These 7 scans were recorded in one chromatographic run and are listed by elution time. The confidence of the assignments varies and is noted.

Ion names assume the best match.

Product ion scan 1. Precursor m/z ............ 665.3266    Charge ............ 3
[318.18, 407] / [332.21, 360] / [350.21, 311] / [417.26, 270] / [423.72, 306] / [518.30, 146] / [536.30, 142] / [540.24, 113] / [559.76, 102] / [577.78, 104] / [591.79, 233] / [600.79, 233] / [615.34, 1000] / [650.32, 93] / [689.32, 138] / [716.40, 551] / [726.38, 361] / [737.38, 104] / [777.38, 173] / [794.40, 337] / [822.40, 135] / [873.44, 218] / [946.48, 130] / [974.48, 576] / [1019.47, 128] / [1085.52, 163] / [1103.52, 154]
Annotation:
- 318.18: y3 +GNK
- 518.30: y5 +TV
- 615.34: y6 +P
- 716.40: y7 +T
- 974.48: y9 +T[+27.9949]E
- 1103.52: y10 +E
- 600.79: y11^2+ +P
- 536.30: b4
- 737.38: b6 +SN
- 794.40: b7 +G
- 1085.52: y10-H2O
- 591.79: y11-H2O^2+
- 332.21: b3-H2O
- 777.38: b7-NH3
- 873.44: b8-H2O
Sequence: HVLWSNGPET[+27.9949]ETPTVGNK
Chance of being right: 0.75
Runners-up: HVLWSNGPETET[+27.9949]PTVGNK, probability 0.05
The doubt is over which residue is modified.
Precursor neutral mass: 1992.958 Da

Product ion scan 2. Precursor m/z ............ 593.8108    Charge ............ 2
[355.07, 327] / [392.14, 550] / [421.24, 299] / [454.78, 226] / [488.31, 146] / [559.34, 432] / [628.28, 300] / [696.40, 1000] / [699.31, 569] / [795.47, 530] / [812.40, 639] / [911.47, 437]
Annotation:
- 488.31: y4
- 559.34: y5 +A
- 696.40: y6 +H
- 795.47: y7 +V
- 454.78: y8^2+ +L
- 392.14: b3 +M[+31.9898]DL
- 628.28: b5 +VH
- 699.31: b6 +A
- 812.40: b7 +L
- 911.47: b8 +V
Sequence: M[+31.9898]DLVHALVEK
Chance of being right: 0.85
Runners-up: -
Molecular formula: C51H87N13O17S | Error: +0.6 ppm | Precursor neutral mass: 1185.607 Da

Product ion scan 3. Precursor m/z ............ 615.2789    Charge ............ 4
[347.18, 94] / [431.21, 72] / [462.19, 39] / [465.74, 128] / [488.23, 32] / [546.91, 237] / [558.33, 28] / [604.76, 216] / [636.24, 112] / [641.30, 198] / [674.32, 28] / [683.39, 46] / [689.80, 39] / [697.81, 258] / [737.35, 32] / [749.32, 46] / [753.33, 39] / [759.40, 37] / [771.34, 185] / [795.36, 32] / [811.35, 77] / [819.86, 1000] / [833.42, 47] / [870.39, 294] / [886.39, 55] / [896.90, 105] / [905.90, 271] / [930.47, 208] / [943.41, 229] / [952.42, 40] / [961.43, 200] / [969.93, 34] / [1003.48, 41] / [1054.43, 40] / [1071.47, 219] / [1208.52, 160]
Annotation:
- 462.19: y4
- 636.24: y5 +C[+71.0371]
- 749.32: y6 +I
- 886.39: y7 +H
- 943.41: y8 +G
- 1071.47: y9 +Q
- 1208.52: y10 +H
- 604.76: y10^2+
- 697.81: y11^2+ +W
- 771.34: y12^2+ +F
- 819.86: y13^2+ +P
- 546.91: y13^3+
- 870.39: y14^2+ +T
- 905.90: y15^2+ +A
- 969.93: y16^2+ +Q
- 1054.43: y9-NH3
- 811.35: y13-NH3^2+
- 896.90: y15-H2O^2+
- 961.43: y16-NH3^2+
Sequence: VSEGFQATPFWHQGHIC[+71.0371]DDGR
Chance of being right: 0.90
Runners-up: -
Molecular formula: C108H152N32O33S | Error: -2.2 ppm | Precursor neutral mass: 2457.086 Da

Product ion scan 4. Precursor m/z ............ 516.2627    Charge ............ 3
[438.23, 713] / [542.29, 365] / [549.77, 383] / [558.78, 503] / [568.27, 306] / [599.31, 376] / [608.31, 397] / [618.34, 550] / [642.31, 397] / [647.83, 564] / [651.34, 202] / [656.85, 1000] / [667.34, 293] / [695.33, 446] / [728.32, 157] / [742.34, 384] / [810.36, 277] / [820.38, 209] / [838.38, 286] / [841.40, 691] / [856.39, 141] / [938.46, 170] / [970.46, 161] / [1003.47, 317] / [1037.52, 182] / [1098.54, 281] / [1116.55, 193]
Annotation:
- 618.34: y5
- 856.39: y7 +D[+23.9581]V
- 1003.47: y8 +F
- 1116.55: y9 +L
- 558.78: y9^2+
- 608.31: y10^2+ +V
- 656.85: y11^2+ +P
- 438.23: y11^3+
- 838.38: y7-H2O
- 1098.54: y9-H2O
- 549.77: y9-H2O^2+
- 599.31: y10-H2O^2+
- 647.83: y11-H2O^2+
- 695.33: internal PVLFD[+23.9581]V
Sequence: SFPVLFDVDKVEK and an aluminium ion in place of three protons (+23.958 Da), position not fixed by the fragments
Chance of being right: 0.90
Runners-up: -
Precursor neutral mass: 1545.766 Da

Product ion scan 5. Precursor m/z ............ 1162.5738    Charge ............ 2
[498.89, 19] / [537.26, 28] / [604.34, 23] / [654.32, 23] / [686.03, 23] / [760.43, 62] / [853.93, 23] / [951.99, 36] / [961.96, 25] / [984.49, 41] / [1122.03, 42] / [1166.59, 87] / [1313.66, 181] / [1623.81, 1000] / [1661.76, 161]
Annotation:
- 604.34: y6
- 760.43: y8 +GV
- 1166.59: y12
- 1313.66: y13 +F
- 1623.81: y16 +PNV
- 537.26: b6-NH3
Sequence: QTGAPVM[+15.9949]PNVFSGFN[+0.9840]GVTASVAR
Chance of being right: 0.55
Runners-up: -
Precursor neutral mass: 2323.133 Da

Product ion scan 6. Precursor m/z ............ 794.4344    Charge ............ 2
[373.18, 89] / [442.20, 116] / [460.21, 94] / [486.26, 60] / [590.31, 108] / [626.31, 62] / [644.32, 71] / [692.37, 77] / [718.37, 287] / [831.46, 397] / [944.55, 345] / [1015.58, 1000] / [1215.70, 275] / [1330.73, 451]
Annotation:
- 590.31: y5
- 718.37: y6 +Q
- 831.46: y7 +L
- 944.55: y8 +L
- 1015.58: y9 +A
- 1215.70: y11 +SI
- 1330.73: y12 +D
- 373.18: b4
- 644.32: b7 +SIA
- 442.20: b5-H2O
- 626.31: b7-H2O
Sequence: SAVDSIALLQS[+27.9949]NLTK
Chance of being right: 0.55
Runners-up: SAVDSIALLQSNLT[+27.9949]K, probability 0.30
The doubt is over which residue is modified.
Precursor neutral mass: 1586.854 Da

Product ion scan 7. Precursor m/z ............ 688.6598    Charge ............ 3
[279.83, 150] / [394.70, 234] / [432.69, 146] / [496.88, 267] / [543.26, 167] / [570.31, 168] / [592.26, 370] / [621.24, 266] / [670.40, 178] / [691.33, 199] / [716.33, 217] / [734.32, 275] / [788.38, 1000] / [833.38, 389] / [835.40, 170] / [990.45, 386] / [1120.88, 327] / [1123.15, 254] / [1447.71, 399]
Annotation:
- 592.26: y6
- 691.33: y7 +V
- 788.38: y8 +P
- 394.70: y8^2+
- 621.24: b5
- 734.32: b6 +L
- 833.38: b7 +V
Sequence: MNM[+15.9949]LDLVLEGGSPVGTDN[+0.9840]GK
Chance of being right: 0.45
Runners-up: M[+15.9949]NMLDLVLEGGSPVGTDN[+0.9840]GK, probability 0.40
The doubt is over which residue is modified.
Precursor neutral mass: 2062.958 Da

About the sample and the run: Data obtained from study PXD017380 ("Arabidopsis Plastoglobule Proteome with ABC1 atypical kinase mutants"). The sample was sourced from Arabidopsis thaliana. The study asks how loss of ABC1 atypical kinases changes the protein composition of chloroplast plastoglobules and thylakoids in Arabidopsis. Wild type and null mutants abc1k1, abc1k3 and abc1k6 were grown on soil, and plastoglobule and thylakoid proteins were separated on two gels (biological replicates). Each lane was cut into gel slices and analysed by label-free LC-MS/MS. Protein digestion was performed with trypsin. Measurements were performed with Q Exactive as the instrument.